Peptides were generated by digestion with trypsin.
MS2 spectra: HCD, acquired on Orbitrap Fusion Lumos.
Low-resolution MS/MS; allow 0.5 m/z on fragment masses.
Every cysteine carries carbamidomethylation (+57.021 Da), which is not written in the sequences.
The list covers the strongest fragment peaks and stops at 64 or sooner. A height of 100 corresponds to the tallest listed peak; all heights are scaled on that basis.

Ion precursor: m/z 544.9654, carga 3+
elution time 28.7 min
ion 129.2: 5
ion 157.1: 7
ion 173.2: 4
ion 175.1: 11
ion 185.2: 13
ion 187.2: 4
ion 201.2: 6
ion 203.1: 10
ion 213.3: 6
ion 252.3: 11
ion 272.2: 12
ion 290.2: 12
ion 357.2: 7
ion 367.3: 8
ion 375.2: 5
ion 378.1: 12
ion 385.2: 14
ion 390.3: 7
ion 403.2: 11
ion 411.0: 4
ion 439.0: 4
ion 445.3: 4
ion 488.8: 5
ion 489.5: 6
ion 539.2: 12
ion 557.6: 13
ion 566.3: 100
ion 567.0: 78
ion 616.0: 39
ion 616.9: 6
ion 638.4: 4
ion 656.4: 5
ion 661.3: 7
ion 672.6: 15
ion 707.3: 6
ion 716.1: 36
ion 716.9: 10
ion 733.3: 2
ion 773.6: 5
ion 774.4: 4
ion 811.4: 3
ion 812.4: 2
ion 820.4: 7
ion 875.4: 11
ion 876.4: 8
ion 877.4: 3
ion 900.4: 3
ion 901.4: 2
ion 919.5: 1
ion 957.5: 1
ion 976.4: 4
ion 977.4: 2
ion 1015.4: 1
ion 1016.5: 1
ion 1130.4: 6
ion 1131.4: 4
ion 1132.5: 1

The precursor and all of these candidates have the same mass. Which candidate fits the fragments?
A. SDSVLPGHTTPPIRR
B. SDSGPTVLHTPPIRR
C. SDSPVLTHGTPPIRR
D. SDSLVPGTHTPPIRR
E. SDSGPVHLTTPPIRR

D, sequence SDSLVPGTHTPPIRR. Match counts for b and y ions: 12 for A, 9 for B, 7 for C, 16 for D and 7 for E.

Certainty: confident, 99%
Peak labels: y1 = 175.1, y5 = 638.4, y10^2 = 566.3, y10^3 = 378.1, y11^2 = 616.0, y12^2 = 672.6, y13^2 = 716.1, y14^2 = 773.6, b2 = 203.1, b3 = 290.2, b4 = 403.2, b7 = 656.4, y10-18^2 = 557.6, b3-18 = 272.2, b4-18 = 385.2, a4 = 375.2, precursor-18^3 = 539.2